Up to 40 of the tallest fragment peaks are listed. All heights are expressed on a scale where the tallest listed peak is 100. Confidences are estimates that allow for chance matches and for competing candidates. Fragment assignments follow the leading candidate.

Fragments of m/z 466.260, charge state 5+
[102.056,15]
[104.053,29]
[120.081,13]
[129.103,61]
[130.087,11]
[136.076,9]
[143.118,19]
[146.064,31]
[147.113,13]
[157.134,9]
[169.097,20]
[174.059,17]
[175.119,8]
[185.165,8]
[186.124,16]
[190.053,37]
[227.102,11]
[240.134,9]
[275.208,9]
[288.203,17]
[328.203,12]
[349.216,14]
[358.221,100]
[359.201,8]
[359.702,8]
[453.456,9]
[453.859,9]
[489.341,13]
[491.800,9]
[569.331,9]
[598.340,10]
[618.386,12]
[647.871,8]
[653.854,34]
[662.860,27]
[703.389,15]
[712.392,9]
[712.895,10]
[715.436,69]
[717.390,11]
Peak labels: 147.113 (y1), 275.208 (y2), 489.341 (y4), 618.386 (y5), 715.436 (y6), 358.221 (y6++), 491.800 (y9++), 328.203 (y9+++), 190.053 (b1), 129.103 (y1-H2O), 130.087 (y1-NH3), 349.216 (y6-H2O++), 453.456 (p-CH4SO^5), 169.097 (internal-PA), 227.102 (internal-PE), 569.331 (internal-PETLK), 102.056 (Imm-E), 104.053 (Imm-M)
Proposed peptide: [+42.0106]-M[+15.9949]EGVEEKKKEVPAVPETLKK (good, 90%)
Molecular formula: C102H175N25O34S
Monoisotopic mass: 2326.2454 Da
From protein: Large ribosomal subunit protein uL30 (RPL7, P18124)
Location: 1-20
Organism: Homo sapiens
Precursor neutral mass: 2326.264 Da

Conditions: Taxonomy: Homo sapiens. Sample details: strain: K562; material: cytoplasmic fraction; extract: total protein; method: nanoLC-MS/MS Q Exactive Plus, data-dependent. The protein sample was treated with trypsin for digestion. The technique used to fragment the peptides was HCD.